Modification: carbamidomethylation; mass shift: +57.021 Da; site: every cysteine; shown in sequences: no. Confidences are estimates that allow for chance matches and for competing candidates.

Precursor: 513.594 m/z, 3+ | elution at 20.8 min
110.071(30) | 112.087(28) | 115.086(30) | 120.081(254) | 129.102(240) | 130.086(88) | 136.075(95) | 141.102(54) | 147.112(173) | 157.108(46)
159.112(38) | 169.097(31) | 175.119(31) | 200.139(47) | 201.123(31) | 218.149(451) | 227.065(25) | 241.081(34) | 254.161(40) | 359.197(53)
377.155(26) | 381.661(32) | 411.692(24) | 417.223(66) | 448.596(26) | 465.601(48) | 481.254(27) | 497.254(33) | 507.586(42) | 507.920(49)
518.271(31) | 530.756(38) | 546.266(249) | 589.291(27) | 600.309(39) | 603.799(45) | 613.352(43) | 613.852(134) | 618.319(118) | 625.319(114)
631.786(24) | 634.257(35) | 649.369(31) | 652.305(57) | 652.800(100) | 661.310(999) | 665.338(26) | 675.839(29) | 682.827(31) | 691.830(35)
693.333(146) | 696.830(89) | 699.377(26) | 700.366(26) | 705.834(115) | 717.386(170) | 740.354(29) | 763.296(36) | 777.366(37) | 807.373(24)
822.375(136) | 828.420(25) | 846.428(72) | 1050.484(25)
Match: RPYEFEVERDAK (high)
PTMs: none; Elemental formula: C68H103N19O22; Calculated mass: 1537.7525 Da; Share of listed intensity explained: 78%
Identified fragments: y1 147.112; y2 218.149; y5 618.319; y6 717.386; y6 2+ 359.197; y7 846.428; y8 2+ 497.254; y11 2+ 691.830; b2 254.161; b3 417.223; b4 546.266; b5 693.333; b6 822.375; b6 2+ 411.692; b8 1050.484; b9 2+ 603.799; b10 2+ 661.310; b11 2+ 696.830; y1-H2O 129.102; y1-NH3 130.086; y2-H2O 200.139; y2-NH3 201.123; y5-H2O 600.309; y6-H2O 699.377; y6-NH3 700.366; y7-H2O 828.420; y11-H2O 2+ 682.827; b10-H2O 2+ 652.305; b10-NH3 2+ 652.800; a4 518.271; a5 665.338; prec-H2O 3+ 507.586; prec-NH3 3+ 507.920; imm R-NH3 112.087; imm F 120.081; imm Y 136.075

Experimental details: The sample analysed here came from Homo sapiens. The sample: strain: HEK293T; material: cells. Digestion enzyme: trypsin. Fragmentation used: HCD.